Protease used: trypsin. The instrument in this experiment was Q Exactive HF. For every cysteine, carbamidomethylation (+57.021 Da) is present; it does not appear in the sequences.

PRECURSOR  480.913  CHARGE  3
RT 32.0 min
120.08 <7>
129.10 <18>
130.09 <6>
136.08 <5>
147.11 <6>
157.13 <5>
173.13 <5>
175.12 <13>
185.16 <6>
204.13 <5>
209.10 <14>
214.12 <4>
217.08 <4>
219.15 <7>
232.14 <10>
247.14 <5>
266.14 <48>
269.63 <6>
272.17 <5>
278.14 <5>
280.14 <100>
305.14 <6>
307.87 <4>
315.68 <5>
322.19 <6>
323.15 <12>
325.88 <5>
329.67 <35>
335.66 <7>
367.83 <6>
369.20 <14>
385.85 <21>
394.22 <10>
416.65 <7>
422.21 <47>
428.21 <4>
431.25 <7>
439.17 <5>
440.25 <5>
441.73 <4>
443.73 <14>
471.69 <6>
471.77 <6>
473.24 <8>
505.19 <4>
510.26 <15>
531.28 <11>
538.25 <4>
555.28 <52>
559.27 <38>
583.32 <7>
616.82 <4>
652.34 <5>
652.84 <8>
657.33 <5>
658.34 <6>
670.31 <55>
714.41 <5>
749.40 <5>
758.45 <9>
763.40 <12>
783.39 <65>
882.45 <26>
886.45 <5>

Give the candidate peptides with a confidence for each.
HANVHVIDWHGR
Assignment confidence: high
Other candidates: none found

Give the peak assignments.
y1 175.12, y2 232.14, y3 369.20, y4 555.28, y4 2+ 278.14, y5 670.31, y5 2+ 335.66, y6 783.39, y7 882.45, y7 2+ 441.73, y8 2+ 510.26, y10 2+ 616.82, y11 2+ 652.34, b2 209.10, b3 323.15, b4 422.21, b5 559.27, b5 2+ 280.14, b6 658.34, b6 2+ 329.67, b8 886.45, b8 2+ 443.73, y4-NH3 538.25, y4-NH3 2+ 269.63, b3-H2O 305.14, a4 394.22, a5 531.28, NV internal 214.12, DWH internal 439.17, y11 2+ M+1 652.84

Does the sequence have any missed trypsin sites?
None.